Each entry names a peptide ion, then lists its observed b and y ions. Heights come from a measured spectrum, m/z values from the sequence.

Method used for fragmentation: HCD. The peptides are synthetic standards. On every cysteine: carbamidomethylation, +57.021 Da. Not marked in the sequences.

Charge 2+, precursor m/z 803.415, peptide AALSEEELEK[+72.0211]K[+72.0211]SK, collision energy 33
<143.081, 235> "b2"
<147.113, 660> "y1"
<234.145, 306> "y2"
<256.166, 238> "b3"
<434.261, 675> "y3"
<634.377, 579> "y4"
<763.420, 562> "y5"
<876.504, 569> "y6"
<1005.546, 530> "y7"
<1134.589, 999> "y8"
<1263.631, 642> "y9"
<1350.663, 904> "y10"

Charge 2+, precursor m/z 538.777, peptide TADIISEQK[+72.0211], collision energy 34
<173.092, 61> "b2"
<288.119, 195> "b3"
<347.193, 416> "y2"
<401.203, 222> "b4"
<476.235, 201> "y3"
<563.267, 999> "y4"
<601.319, 25> "b6"
<676.351, 792> "y5"

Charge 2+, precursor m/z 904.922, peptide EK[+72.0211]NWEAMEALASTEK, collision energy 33
<147.113, 478> "y1"
<276.155, 146> "y2"
<330.166, 643> "b2"
<377.203, 194> "y3"
<444.209, 374> "b3"
<464.235, 497> "y4"
<535.272, 516> "y5"
<630.288, 161> "b4"
<648.356, 263> "y6"
<719.393, 376> "y7"
<848.436, 427> "y8"
<979.477, 493> "y9"
<1050.514, 999> "y10"
<1179.556, 994> "y11"
<1365.635, 270> "y12"
<1479.678, 556> "y13"

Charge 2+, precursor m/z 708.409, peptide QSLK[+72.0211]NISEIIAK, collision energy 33
<147.113, 535> "y1"
<216.098, 235> "b2"
<218.150, 572> "y2"
<329.182, 325> "b3"
<331.234, 466> "y3"
<444.318, 200> "y4"
<529.298, 89> "b4"
<544.322, 112> "y9^2"
<573.361, 132> "y5"
<599.838, 52> "b10^2"
<660.393, 701> "y6"
<773.477, 391> "y7"
<887.520, 999> "y8"
<972.500, 74> "b8"
<1085.584, 73> "b9"
<1087.636, 438> "y9"
<1200.720, 182> "y10"
<1287.752, 136> "y11"

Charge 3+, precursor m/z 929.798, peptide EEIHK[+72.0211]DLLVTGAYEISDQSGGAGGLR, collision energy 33
<175.119, 126> "y1"
<259.092, 22> "b2"
<288.203, 27> "y2"
<345.224, 47> "y3"
<372.177, 6> "b3"
<401.712, 4> "y9^2"
<402.246, 154> "y4"
<412.693, 4> "b6^2"
<469.235, 47> "b7^2"
<473.283, 52> "y5"
<509.235, 49> "b4"
<525.777, 108> "b8^2"
<530.305, 92> "y6"
<559.283, 10> "y12^2"
<575.311, 51> "b9^2"
<587.326, 316> "y7"
<625.835, 42> "b10^2"
<654.346, 59> "b11^2"
<674.358, 371> "y8"
<689.864, 55> "b12^2"
<709.352, 86> "b5"
<771.396, 5> "b13^2"
<802.417, 386> "y9"
<824.378, 174> "b6"
<835.917, 10> "b14^2"
<892.459, 6> "b15^2"
<917.444, 371> "y10"
<937.463, 399> "b7"
<1004.476, 999> "y11"
<1050.547, 551> "b8"
<1117.560, 467> "y12"
<1149.615, 305> "b9"
<1208.609, 6> "y23^2"
<1246.602, 270> "y13"
<1250.663, 85> "b10"
<1307.684, 49> "b11"
<1329.672, 11> "y25^2"
<1378.721, 157> "b12"
<1409.666, 156> "y14"
<1480.703, 30> "y15"
<1537.724, 56> "y16"
<1541.785, 26> "b13"
<1638.772, 41> "y17"
<1670.827, 43> "b14"
<1783.911, 6> "b15"

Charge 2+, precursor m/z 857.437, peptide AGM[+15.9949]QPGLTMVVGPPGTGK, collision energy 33
<129.066, 19> "b2"
<147.113, 48> "y1"
<204.134, 64> "y2"
<276.101, 570> "b3"
<305.182, 36> "y3"
<362.203, 37> "y4"
<404.160, 169> "b4"
<459.256, 175> "y5"
<556.309, 795> "y6"
<558.234, 35> "b6"
<607.334, 32> "y13^2"
<613.330, 999> "y7"
<655.860, 48> "y14^2"
<671.318, 83> "b7"
<712.399, 370> "y8"
<772.366, 37> "b8"
<811.467, 209> "y9"
<942.508, 210> "y10"
<1043.555, 305> "y11"
<1101.543, 50> "b11"
<1156.639, 63> "y12"
<1158.565, 70> "b12"
<1213.661, 127> "y13"
<1310.714, 796> "y14"

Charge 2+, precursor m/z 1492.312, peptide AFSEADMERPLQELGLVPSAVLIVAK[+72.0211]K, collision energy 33
<147.113, 104> "y1"
<347.229, 970> "y2"
<418.266, 759> "y3"
<517.334, 668> "y4"
<630.419, 227> "y5"
<743.503, 249> "y6"
<752.840, 282> "b13^2"
<809.383, 132> "b14^2"
<837.893, 692> "b15^2"
<842.571, 106> "y7"
<894.435, 222> "b16^2"
<943.969, 150> "b17^2"
<1037.436, 398> "b9"
<1097.693, 463> "y10"
<1182.190, 91> "y21^2"
<1247.573, 101> "b11"
<1375.631, 128> "b12"
<1504.674, 168> "b13"
<1617.758, 132> "b14"
<1674.779, 77> "b15"
<1787.863, 261> "b16"
<1886.932, 999> "b17"

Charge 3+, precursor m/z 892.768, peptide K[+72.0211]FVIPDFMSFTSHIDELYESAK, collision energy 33
<147.113, 72> "y1"
<218.150, 75> "y2"
<305.182, 193> "y3"
<348.192, 715> "b2"
<434.225, 107> "y4"
<447.260, 999> "b3"
<560.344, 47> "b4"
<597.288, 113> "y5"
<602.796, 20> "y10^2"
<646.312, 12> "y11^2"
<696.836, 14> "y12^2"
<710.372, 63> "y6"
<770.370, 19> "y13^2"
<772.424, 4> "b6"
<805.390, 9> "b13^2"
<813.886, 48> "y14^2"
<839.415, 77> "y7"
<879.406, 36> "y15^2"
<919.492, 4> "b7"
<952.940, 89> "y16^2"
<954.441, 158> "y8"
<1010.454, 40> "y17^2"
<1058.980, 423> "y18^2"
<1067.526, 118> "y9"
<1115.522, 71> "y19^2"
<1165.057, 9> "y20^2"
<1186.561, 9> "b19^2"
<1204.584, 127> "y10"
<1238.591, 4> "y21^2"
<1291.616, 150> "y11"
<1392.664, 155> "y12"
<1539.733, 79> "y13"
<1609.772, 18> "b13"
<1626.765, 118> "y14"
<1757.805, 33> "y15"
<1904.874, 6> "y16"

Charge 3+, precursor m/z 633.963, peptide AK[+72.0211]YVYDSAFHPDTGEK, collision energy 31
<147.113, 308> "y1"
<272.160, 999> "b2"
<276.155, 66> "y2"
<323.656, 2> "y6^2"
<333.177, 112> "y3"
<392.185, 114> "y7^2"
<434.225, 305> "y4"
<435.224, 313> "b3"
<465.719, 11> "y8^2"
<501.238, 41> "y9^2"
<534.292, 33> "b4"
<544.754, 62> "y10^2"
<549.251, 49> "y5"
<602.267, 180> "y11^2"
<646.304, 623> "y6"
<683.799, 401> "y12^2"
<697.356, 11> "b5"
<733.333, 232> "y13^2"
<733.833, 196> "b12^2"
<783.363, 196> "y7"
<814.865, 213> "y14^2"
<877.389, 15> "b15^2"
<899.415, 4> "b7"
<930.432, 139> "y8"
<970.452, 11> "b8"
<1001.469, 92> "y9"
<1088.501, 110> "y10"
<1203.528, 161> "y11"
<1366.591, 205> "y12"

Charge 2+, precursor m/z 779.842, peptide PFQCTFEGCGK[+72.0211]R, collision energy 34
<175.119, 852> "y1"
<245.128, 999> "b2"
<373.187, 852> "b3"
<375.235, 77> "y2"
<432.257, 287> "y3"
<649.309, 189> "y5"

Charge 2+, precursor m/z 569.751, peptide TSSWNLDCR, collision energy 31
<175.119, 661> "y1"
<189.087, 332> "b2"
<335.150, 999> "y2"
<432.195, 36> "y6^2"
<450.177, 496> "y3"
<475.711, 19> "y7^2"
<519.227, 90> "y8^2"
<563.261, 449> "y4"
<677.304, 999> "y5"
<689.325, 48> "b6"
<804.352, 10> "b7"
<863.383, 453> "y6"
<950.415, 614> "y7"
<1037.447, 103> "y8"